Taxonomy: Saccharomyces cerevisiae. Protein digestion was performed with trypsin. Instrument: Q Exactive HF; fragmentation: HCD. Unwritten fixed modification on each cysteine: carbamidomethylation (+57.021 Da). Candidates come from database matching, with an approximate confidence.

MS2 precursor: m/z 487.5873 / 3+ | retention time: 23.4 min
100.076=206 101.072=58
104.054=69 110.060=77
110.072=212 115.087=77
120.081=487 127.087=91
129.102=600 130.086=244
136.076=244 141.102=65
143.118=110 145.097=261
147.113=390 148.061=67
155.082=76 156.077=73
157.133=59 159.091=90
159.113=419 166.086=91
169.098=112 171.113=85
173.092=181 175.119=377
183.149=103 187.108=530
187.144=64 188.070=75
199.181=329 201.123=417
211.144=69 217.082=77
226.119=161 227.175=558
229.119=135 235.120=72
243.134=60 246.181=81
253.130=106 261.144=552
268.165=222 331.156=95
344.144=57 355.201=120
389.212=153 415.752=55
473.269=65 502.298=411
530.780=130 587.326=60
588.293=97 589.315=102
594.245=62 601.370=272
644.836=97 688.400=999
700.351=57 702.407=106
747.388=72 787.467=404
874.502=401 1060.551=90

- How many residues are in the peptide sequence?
  13 residues long.

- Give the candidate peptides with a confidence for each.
  1. ATDIDDKLEDVVK: 99%

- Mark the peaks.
  129.102 → y(1)-H2O
130.086 → y(1)-NH3
145.097 → a(2)
147.113 → y(1)
155.082 → b(2)-H2O
173.092 → b(2)
246.181 → y(2)
415.752 → y(7)^2
473.269 → y(8)^2
530.780 → y(9)^2
587.326 → y(10)^2
589.315 → y(5)
644.836 → y(11)^2
702.407 → y(6)
1060.551 → y(9)

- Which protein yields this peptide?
  Ubiquitin carboxyl-terminal hydrolase 12 (UBP12, P39538), residues 794 to 806.